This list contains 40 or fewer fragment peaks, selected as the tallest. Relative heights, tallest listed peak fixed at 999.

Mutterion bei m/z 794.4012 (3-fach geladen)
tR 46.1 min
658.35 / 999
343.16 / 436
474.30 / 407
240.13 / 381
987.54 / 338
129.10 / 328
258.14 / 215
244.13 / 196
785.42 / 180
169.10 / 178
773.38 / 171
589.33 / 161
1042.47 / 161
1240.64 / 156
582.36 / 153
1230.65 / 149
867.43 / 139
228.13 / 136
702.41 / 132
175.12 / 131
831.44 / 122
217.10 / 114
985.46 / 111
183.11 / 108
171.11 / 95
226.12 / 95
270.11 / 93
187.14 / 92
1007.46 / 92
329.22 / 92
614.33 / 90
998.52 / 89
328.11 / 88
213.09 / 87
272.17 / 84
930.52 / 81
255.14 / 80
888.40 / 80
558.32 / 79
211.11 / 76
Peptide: LNDLPTRTSIEVGPDDPTTSPR, probability 99%
Calculated mass: 2380.1870 Da | Precursor mass error: -2.2 ppm | Share of listed intensity explained: 41% | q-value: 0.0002 | Order not fixed by the main ion series: L1-N2, L4-S9, I10-E11, P17-S20
Fragment matches:
658.35 / 999 [y6]
343.16 / 436 [b3]
474.30 / 407 [none]
240.13 / 381 [none]
987.54 / 338 [none]
129.10 / 328 [none]
258.14 / 215 [none]
244.13 / 196 [none]
785.42 / 180 [none]
169.10 / 178 [none]
773.38 / 171 [y7]
589.33 / 161 [none]
1042.47 / 161 [y10]
1240.64 / 156 [b11]
582.36 / 153 [none]
1230.65 / 149 [none]
867.43 / 139 [none]
228.13 / 136 [b2]
702.41 / 132 [none]
175.12 / 131 [y1]
831.44 / 122 [none]
217.10 / 114 [none]
985.46 / 111 [y9]
183.11 / 108 [none]
171.11 / 95 [none]
226.12 / 95 [none]
270.11 / 93 [GPD internal]
187.14 / 92 [none]
1007.46 / 92 [none]
329.22 / 92 [none]
614.33 / 90 [none]
998.52 / 89 [b9]
328.11 / 88 [PDD internal]
213.09 / 87 [none]
272.17 / 84 [y2]
930.52 / 81 [none]
255.14 / 80 [y2-17]
888.40 / 80 [y8]
558.32 / 79 [none]
211.11 / 76 [b2-17]

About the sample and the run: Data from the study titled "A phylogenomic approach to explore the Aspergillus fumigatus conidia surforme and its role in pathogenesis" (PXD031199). Proteins were proteolysed with trypsin. The experiment used Q Exactive HF as its mass spectrometer.